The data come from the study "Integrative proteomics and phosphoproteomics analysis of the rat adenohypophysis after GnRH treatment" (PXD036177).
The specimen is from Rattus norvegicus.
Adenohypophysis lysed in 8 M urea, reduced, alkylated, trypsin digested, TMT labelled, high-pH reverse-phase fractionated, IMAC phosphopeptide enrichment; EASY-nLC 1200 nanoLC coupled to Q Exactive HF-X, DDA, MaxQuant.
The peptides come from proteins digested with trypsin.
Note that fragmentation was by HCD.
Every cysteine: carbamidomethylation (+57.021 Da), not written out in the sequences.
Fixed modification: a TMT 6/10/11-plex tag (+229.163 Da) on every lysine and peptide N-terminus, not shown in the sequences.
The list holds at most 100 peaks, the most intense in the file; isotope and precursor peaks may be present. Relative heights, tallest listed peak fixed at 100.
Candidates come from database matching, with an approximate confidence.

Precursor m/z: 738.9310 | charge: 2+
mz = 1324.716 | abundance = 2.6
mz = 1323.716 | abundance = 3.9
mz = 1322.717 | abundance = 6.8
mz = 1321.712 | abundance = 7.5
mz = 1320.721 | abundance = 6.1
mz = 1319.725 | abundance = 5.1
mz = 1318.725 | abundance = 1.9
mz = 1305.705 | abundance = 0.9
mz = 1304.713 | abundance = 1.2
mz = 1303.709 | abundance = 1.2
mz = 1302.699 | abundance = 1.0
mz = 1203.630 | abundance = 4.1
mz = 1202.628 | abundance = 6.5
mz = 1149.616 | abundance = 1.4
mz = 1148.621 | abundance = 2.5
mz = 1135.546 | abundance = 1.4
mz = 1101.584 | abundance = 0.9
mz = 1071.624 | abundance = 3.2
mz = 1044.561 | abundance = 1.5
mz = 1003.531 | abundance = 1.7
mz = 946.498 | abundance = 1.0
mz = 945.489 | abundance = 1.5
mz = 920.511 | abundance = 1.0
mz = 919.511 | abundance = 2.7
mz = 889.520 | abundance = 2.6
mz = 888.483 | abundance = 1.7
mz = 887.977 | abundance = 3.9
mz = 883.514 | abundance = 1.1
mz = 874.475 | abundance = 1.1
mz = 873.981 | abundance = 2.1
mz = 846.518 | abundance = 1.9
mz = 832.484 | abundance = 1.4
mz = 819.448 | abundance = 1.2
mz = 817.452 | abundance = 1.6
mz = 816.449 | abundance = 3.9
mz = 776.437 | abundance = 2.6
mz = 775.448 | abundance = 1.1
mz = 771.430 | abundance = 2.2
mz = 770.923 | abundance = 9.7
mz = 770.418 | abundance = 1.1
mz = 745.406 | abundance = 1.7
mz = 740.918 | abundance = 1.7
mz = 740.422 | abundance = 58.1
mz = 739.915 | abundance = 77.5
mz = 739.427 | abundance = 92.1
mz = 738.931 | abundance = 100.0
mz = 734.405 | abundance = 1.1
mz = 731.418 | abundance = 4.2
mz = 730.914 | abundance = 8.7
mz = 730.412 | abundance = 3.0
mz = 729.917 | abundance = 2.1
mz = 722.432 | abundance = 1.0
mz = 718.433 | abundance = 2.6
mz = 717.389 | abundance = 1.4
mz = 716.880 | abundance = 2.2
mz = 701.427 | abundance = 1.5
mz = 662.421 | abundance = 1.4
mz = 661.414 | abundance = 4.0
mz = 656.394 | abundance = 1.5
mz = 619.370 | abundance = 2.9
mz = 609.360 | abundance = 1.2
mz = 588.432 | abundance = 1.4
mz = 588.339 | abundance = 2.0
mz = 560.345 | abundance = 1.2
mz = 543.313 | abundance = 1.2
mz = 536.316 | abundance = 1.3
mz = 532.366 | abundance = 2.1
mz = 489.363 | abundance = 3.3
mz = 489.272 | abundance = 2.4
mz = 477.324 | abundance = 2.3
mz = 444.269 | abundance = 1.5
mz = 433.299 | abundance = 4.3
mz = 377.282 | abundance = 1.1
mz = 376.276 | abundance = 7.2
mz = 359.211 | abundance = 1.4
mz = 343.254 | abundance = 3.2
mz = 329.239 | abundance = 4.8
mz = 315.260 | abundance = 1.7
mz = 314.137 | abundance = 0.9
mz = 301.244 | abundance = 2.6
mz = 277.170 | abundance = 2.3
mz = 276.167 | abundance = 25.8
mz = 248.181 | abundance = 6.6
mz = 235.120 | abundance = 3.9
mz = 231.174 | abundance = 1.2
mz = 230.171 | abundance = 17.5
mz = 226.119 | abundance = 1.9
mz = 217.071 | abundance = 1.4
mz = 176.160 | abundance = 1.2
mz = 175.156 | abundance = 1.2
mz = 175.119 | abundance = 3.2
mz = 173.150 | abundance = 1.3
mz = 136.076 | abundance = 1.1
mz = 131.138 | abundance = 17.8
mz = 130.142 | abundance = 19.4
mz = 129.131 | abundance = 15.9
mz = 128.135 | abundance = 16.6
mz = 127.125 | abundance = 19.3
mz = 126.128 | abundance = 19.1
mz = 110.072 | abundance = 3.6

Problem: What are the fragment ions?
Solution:
* 376.276 = y1+ +K
* 433.299 = y2+ +G
* 532.366 = y3+ +V
* 661.414 = y4+ +E
* 776.437 = y5+ +D
* 889.520 = y6+ +I
* 1148.621 = y8+ +CV
* 329.239 = b1+ +V
* 489.272 = b2+ +C
* 588.339 = b3+ +V
* 701.427 = b4+ +I
* 816.449 = b5+ +D
* 945.489 = b6+ +E
* 1044.561 = b7+ +V
* 1101.584 = b8+ +G
* 301.244 = a1+
* 560.345 = a3+
* 730.412 = p-NH3++
* 738.931 = p++
* 230.171 = tag ion
* 126.128 = tag reporter
* 127.125 = tag reporter
* 128.135 = tag reporter
* 129.131 = tag reporter
* 130.142 = tag reporter
* 131.138 = tag reporter
* 231.174 = tag ion isotope
* 377.282 = y1+ isotope
* 662.421 = y4+ isotope
* 739.427 = p++ isotope
* 817.452 = b5+ isotope
* 946.498 = b6+ isotope
* 1149.616 = y8+ isotope

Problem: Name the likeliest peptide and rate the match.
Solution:
#1 VCVIDEVGK	near certain

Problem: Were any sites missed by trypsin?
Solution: The peptide contains none.

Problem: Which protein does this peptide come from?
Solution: Nucleoside-triphosphatase, cancer-related (Ntpcr, A0A8I6GIM3), residues 170 to 178.

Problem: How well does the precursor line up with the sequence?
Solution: Compared with the calculated m/z (738.9284), the error amounts to +3.5 ppm.